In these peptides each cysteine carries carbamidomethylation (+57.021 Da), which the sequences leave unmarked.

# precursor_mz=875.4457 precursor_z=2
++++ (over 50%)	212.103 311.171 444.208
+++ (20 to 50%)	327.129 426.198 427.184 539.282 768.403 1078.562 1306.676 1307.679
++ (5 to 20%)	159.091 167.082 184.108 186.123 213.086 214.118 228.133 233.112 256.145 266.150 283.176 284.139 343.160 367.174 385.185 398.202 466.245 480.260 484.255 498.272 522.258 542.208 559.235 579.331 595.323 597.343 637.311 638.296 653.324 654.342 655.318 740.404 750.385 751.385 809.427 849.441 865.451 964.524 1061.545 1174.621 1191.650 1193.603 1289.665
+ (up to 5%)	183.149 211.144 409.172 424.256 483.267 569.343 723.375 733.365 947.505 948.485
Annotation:
233.11: y2
444.21: y4
559.24: y5
211.14: b2
498.27: b4
597.34: b5
768.40: b7
865.45: b8
964.52: b9
1078.56: b10
1191.65: b11
1306.68: b12
426.20: y4-H2O
427.18: y4-NH3
542.21: y5-NH3
480.26: b4-H2O
579.33: b5-H2O
750.39: b7-H2O
947.51: b9-NH3
1061.55: b10-NH3
1174.62: b11-NH3
183.15: a2
569.34: a5
740.40: a7
184.11: internal-NP-CO
186.12: internal-VN-CO
212.10: internal-NP
213.09: internal-DP
214.12: internal-VN
228.13: internal-NI
256.15: internal-PW-CO
284.14: internal-PW
311.17: internal-NPV
327.13: internal-DPN
343.16: internal-NID
367.17: internal-PWT-H2O
385.19: internal-PWT
424.26: internal-PVNI
484.26: internal-PWTV
539.28: internal-PVNID
655.32: internal-PWTVGN
159.09: imm W
1307.68: b12 iso1
Peptide call: IPWTVGNPVNIDPNVD, 0.99
PTMs: none
Chemical formula: C79H120N20O25
Theoretical neutral mass: 1748.8733 Da
Source protein: Multicopper oxidase (SMACR_03042, A0A8S8ZTW7)
Organism: Sordaria macrospora
Specificity: one end was not made by the enzyme
Residues whose order the peaks leave open: I1-P2, W3-T4, G6-N7, P13-N14, V15-D16

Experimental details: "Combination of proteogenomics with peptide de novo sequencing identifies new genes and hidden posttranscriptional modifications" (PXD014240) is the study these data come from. This one is from Sordaria macrospora. Proteins were digested with trypsin.